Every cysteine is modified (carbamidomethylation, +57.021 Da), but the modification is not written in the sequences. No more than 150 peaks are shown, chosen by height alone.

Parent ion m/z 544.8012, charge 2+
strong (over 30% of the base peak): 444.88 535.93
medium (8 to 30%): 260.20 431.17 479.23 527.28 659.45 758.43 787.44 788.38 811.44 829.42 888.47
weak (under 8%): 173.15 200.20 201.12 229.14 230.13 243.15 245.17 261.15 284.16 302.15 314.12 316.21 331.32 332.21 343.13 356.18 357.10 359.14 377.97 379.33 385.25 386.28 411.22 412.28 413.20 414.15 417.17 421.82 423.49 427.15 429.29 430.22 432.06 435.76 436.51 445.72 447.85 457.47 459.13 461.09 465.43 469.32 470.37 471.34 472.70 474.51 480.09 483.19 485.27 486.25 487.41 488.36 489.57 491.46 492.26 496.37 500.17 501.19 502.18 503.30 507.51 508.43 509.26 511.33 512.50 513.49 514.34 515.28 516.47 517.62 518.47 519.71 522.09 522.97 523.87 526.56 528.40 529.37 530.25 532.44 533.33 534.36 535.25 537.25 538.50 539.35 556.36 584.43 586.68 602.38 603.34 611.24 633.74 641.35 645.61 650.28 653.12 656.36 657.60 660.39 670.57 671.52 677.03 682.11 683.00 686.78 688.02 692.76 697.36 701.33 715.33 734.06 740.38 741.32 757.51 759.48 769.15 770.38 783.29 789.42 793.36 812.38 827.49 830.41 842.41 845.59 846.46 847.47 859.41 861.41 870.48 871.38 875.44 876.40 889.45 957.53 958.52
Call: SLTQGDGVAKL - firm, 99%
Modified residues: none; Monoisotopic mass: 1087.5873 Da; Precursor mass error: +0.5 ppm; Bonds covered: 6 of 10; Protein's organism: Homo sapiens; Observed mass: 1087.588 Da; Termini: one end was not made by the enzyme
What each peak is: 173.15: a2+, 201.12: b2+, 260.20: y2+, 284.16: b3-H2O+, 302.15: b3+, 331.32: y3+, 430.22: b4+, 444.88: y9++, 479.23: b10++, 535.93: p-H2O++, 659.45: y7+, 660.39: y7+ iso1, 740.38: b8-H2O+, 758.43: b8+, 759.48: b8+ iso1, 787.44: y8+, 811.44: b9-H2O+, 829.42: b9+, 830.41: b9+ iso1, 888.47: y9+, 889.45: y9+ iso1, 957.53: b10+, 958.52: b10+ iso1

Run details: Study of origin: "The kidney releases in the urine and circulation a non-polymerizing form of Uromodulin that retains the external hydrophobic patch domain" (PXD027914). The sample originates from Homo sapiens. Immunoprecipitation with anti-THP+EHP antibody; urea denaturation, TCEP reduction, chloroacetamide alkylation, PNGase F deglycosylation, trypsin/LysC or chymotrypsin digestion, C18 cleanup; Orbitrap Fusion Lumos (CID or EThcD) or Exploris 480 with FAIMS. Sample details: method: Orbitrap Fusion Lumos, chymotrypsin digest, CID. Protein cleavage by chymotrypsin. Precursor fragmentation: CID. MS2 resolution: low (0.5 m/z tolerance).